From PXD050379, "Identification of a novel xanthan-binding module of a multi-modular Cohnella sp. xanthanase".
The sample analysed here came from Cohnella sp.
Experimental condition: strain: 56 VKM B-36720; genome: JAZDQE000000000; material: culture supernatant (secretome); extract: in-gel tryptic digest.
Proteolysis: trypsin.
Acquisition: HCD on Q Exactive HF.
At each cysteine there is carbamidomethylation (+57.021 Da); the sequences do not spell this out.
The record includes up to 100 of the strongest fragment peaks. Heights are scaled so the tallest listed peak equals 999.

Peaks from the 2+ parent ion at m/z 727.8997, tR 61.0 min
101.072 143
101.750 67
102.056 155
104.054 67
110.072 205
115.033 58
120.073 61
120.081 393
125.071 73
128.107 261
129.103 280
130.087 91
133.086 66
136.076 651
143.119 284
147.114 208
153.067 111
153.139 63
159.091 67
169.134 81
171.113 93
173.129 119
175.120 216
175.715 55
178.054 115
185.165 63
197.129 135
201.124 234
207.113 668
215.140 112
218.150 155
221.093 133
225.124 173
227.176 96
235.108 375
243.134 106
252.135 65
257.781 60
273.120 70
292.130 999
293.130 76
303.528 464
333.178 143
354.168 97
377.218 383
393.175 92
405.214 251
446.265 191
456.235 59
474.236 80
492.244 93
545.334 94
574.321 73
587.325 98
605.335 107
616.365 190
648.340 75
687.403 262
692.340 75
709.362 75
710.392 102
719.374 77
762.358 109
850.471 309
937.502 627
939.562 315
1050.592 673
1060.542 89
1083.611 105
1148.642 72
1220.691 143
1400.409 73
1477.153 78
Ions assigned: y1 +K at 147.11 | y2 +A at 218.15 | y3 +D at 333.18 | y4 +I at 446.27 | y5 +V at 545.33 | y6 +A at 616.37 | y7 +A at 687.40 | y8 +Y at 850.47 | y9 +S at 937.50 | y10 +L at 1050.59 | y12 +GI at 1220.69 | b2 +SF at 235.11 | b3 +G at 292.13 | b4 +I at 405.21 | b6 +LS at 605.34 | y1-H2O at 129.10 | y1-NH3 at 130.09 | y2-NH3 at 201.12 | b6-H2O at 587.33 | a2 at 207.11 | a4 at 377.22 | GI-CO internal at 143.12 | GI internal at 171.11 | IL internal at 227.18 | SYAA internal at 393.18 | imm(F) at 120.08 | imm(Y) at 136.08
Peptide call: SFGILSYAAVIDAK
Certainty: 99%
PTMs: none | Molecular formula: C68H107N15O20 | Error: +2.2 ppm | Share of listed intensity explained: 61% | Bonds covered: 12 of 13 | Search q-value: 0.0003 | Neutral mass: 1453.785 Da | Order not fixed by the main ion series: S1-F2